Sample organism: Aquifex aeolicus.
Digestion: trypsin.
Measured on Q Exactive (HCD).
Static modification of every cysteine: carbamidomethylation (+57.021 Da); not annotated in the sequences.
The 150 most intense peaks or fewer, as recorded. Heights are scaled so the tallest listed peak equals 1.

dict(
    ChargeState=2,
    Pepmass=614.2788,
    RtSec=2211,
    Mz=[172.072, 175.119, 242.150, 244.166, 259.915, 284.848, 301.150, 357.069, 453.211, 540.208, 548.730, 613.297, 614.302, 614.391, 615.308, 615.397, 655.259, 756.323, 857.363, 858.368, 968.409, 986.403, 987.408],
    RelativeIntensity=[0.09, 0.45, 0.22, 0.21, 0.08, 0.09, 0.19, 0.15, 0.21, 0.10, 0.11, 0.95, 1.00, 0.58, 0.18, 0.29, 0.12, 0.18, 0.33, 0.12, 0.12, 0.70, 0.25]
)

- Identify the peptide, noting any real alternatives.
  IQETTSDYDR
Match confidence: very high

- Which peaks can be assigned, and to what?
  y1: 175.119
b2: 242.150
y3: 453.211
y9-H2O^2+: 548.730
y5: 655.259
y6: 756.323
y7: 857.363
y7 iso1: 858.368
y8-H2O: 968.409
y8: 986.403
y8 iso1: 987.408

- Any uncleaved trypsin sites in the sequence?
  There are none.

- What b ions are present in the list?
  b2.